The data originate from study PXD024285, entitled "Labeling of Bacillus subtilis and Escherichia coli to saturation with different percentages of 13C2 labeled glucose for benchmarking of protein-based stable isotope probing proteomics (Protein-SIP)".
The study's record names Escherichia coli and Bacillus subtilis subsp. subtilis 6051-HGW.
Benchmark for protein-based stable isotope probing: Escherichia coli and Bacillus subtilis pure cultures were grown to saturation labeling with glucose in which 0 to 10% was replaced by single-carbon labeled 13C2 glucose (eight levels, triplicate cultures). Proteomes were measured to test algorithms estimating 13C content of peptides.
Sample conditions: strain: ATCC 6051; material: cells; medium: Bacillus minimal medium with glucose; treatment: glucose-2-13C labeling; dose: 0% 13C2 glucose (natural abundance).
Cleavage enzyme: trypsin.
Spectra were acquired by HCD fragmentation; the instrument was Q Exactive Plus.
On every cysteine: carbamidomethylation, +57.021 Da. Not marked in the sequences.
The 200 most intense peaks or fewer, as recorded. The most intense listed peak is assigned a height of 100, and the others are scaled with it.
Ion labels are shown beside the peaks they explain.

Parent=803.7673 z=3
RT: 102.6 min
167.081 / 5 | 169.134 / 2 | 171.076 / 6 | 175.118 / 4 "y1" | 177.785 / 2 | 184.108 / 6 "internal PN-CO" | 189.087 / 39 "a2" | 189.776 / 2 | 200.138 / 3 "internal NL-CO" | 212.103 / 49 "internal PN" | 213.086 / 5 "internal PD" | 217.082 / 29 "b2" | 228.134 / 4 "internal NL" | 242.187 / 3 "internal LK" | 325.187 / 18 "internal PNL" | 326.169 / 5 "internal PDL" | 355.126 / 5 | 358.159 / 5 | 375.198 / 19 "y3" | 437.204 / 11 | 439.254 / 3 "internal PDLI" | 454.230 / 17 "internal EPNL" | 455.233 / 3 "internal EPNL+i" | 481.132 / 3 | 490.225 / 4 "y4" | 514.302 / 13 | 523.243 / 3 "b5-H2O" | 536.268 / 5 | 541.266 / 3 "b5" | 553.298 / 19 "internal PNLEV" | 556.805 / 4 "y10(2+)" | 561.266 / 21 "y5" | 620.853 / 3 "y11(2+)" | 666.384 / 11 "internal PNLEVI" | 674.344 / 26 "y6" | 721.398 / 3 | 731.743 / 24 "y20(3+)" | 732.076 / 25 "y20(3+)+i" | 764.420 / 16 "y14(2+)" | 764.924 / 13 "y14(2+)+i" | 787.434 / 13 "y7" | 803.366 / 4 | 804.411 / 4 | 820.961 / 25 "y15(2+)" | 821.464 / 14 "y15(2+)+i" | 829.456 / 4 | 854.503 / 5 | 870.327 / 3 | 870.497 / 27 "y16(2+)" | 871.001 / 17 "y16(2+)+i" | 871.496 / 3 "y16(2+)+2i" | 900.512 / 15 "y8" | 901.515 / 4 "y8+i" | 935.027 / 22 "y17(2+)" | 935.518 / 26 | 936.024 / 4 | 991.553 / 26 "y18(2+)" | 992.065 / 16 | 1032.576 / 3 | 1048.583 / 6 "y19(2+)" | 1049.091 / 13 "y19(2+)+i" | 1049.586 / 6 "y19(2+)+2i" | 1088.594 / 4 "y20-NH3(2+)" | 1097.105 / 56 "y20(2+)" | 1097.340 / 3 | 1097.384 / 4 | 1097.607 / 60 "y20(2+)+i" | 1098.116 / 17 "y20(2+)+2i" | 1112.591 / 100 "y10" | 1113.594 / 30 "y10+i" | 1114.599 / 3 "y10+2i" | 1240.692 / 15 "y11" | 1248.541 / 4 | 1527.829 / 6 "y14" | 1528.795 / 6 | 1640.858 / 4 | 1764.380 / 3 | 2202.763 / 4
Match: SEPNLEVISSLKPDLIIADAER (99%)
Error: +0.1 ppm | Intensity explained: 84% | Backbone bonds with an ion: 16 of 21 | Protein match: Fe(3+)-citrate-binding protein YfmC (yfmC, O34348) | Residues: 108-129 | Measured neutral mass: 2408.280 Da